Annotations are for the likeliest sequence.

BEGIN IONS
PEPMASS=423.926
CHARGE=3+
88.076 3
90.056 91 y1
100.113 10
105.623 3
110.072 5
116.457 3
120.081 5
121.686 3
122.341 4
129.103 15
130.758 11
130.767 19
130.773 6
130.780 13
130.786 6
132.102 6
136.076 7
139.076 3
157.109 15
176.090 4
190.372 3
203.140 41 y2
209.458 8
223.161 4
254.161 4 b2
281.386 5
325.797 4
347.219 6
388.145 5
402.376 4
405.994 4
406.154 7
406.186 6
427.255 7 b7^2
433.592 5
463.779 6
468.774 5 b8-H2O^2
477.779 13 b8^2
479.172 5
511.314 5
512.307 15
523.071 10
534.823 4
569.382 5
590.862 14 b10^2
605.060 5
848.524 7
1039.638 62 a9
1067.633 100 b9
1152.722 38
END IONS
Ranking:
1. RPKTVRDTLLA, 0.99
Modified residues: none
Formula: C55H100N18O16
Calculated mass: 1268.7565 Da
Bonds covered: 5 of 10
Precursor neutral mass: 1268.756 Da
Order not fixed by the main ion series: R1-P2, K3-D7

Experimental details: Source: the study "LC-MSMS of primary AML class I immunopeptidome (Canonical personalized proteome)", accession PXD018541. Biological source: Homo sapiens. Recorded for this sample: material: leukemic blasts; clinical group: acute myeloid leukemia; extract: MHC class I peptides. The spectra come from peptides that were not subjected to protease digestion. The measurements were made on Q Exactive HF.